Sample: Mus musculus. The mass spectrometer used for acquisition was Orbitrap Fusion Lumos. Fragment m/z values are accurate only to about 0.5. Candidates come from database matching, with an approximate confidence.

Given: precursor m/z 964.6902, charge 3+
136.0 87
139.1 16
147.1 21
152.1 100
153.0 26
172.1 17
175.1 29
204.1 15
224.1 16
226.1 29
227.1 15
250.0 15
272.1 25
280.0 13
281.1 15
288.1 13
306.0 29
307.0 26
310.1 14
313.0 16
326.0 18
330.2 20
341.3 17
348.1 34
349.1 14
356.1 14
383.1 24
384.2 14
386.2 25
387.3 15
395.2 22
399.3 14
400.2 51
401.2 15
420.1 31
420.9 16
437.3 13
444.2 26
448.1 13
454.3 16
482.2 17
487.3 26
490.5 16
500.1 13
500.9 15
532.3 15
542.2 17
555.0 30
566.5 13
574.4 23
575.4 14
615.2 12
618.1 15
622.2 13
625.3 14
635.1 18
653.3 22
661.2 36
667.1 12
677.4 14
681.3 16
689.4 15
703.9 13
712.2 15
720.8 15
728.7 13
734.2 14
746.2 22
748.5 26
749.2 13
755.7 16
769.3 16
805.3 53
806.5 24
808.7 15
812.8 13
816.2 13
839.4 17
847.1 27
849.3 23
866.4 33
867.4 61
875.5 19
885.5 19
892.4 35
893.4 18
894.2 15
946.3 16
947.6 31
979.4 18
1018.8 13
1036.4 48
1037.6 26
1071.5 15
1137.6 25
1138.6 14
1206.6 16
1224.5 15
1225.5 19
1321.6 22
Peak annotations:
mz,ion
175.1,y1 +R
152.1,y3++ +GA
400.2,y4 +P
487.3,y5 +S
574.4,y6 +S
748.5,y8 +SS
805.3,y9 +G
892.4,y10 +S
979.4,y11 +S
1036.4,y12 +G
1137.6,y13 +T
1224.5,y14 +S
1321.6,y15 +P
172.1,b3 +GGG
1206.6,y14-H2O
625.3,b17-H3PO4++
661.2,y7 or y15++
401.2,y4 iso1
806.5,y9 iso1
893.4,y10 iso1
1138.6,y13 iso1
Putative peptide: GGGGNSS[Phospho]SSGSGSGSGSGS[Phospho]PSTGSSGSSSSPGAR, very low; alternatively GGGGNS[Phospho]SSSGSGSGSGSGS[Phospho]PSTGSSGSSSSPGAR, very low; alternatively GGGGNSSS[Phospho]SGSGSGSGSGS[Phospho]PSTGSSGSSSSPGAR, very low; alternatively GGGGNSSSS[Phospho]GSGSGSGSGS[Phospho]PSTGSSGSSSSPGAR, very low